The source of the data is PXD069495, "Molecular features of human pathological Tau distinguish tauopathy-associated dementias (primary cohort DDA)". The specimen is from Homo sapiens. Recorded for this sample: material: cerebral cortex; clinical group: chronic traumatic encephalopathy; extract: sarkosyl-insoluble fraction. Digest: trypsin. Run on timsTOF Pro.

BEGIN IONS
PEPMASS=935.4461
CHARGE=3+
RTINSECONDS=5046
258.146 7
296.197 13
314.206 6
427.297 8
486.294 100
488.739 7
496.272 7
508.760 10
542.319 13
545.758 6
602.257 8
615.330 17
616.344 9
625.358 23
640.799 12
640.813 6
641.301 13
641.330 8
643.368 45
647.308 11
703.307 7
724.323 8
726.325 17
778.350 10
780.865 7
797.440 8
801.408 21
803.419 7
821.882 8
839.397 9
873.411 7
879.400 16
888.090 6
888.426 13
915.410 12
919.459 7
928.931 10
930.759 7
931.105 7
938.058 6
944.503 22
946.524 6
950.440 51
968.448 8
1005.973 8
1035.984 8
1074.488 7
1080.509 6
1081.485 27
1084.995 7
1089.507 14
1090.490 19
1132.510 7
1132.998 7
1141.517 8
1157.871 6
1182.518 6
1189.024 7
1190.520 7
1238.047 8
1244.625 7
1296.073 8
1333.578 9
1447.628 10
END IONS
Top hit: LTVIDTPGFGDQINN[Deamidated]ENC[Propionamide]WEPIEK
Estimated confidence: uncertain
Close rivals: LTVIDTPGFGDQINNEN[Deamidated]C[Propionamide]WEPIEK (uncertain)
Protein: Neuronal-specific septin-3 (SEPTIN3, Q9UH03) | Position in protein: 121-144 | Species: Homo sapiens
Fragment annotation (best match): y(4) = 486.294, b(6) = 643.368, y(18)(2+) = 1081.485, b(6)-H2O = 625.358, b(9) = 944.503, y(6) = 801.408, y(5) = 615.330, y(8) = 1089.507, b(3)-H2O = 296.197, b(5) = 542.319, y(11) = 1447.628, y(10) = 1333.578, b(4) = 427.297, y(11)(2+) = 724.323, int. PGFGDQ = 602.257, b(8) = 797.440, y(2)-H2O = 258.146, b(12) = 1244.625, y(12)(2+) = 780.865, b(3) = 314.206